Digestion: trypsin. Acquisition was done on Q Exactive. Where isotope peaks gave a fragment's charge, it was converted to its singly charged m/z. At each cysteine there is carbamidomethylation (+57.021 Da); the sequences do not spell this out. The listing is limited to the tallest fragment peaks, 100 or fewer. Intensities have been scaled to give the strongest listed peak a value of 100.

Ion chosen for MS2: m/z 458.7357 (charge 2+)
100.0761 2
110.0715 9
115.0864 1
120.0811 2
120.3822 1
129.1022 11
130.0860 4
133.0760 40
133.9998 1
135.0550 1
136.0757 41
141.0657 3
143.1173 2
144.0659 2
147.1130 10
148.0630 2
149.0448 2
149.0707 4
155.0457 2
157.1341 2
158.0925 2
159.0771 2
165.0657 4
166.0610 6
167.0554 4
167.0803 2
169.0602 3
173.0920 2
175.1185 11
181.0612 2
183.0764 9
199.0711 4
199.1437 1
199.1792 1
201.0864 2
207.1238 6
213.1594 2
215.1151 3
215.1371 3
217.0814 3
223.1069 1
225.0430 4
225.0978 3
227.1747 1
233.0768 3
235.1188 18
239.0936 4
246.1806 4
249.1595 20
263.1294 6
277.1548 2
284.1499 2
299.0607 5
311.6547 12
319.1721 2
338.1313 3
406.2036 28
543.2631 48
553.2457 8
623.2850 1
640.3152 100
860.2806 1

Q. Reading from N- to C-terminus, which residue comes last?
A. R, that is, arginine.

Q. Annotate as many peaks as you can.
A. {"y1 +R": 175.1185, "y3 +SG": 319.1721, "y4 +S": 406.2036, "y5 +H": 543.2631, "y6 +P": 640.3152, "b2 +YL": 277.1548, "y1-NH3": 158.0925, "y2-NH3": 215.1151, "y5-H2O++": 263.1294, "y6-NH3": 623.2850, "y6-H2O++": 311.6547, "a2": 249.1595, "int PH-CO": 207.1238, "int HS": 225.0978, "int PH": 235.1188, "Imm-H": 110.0715, "Imm-Y": 136.0757}

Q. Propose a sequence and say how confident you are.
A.
* YLPHSSGR	0.98

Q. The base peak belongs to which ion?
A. m/z 640.3152 = y6; the last 6 residues (PHSSGR), charge 1+.

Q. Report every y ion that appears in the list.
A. y1, y3, y4, y5 and y6.

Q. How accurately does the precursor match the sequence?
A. By calculation the m/z is 458.7354, which means an error of +0.6 ppm.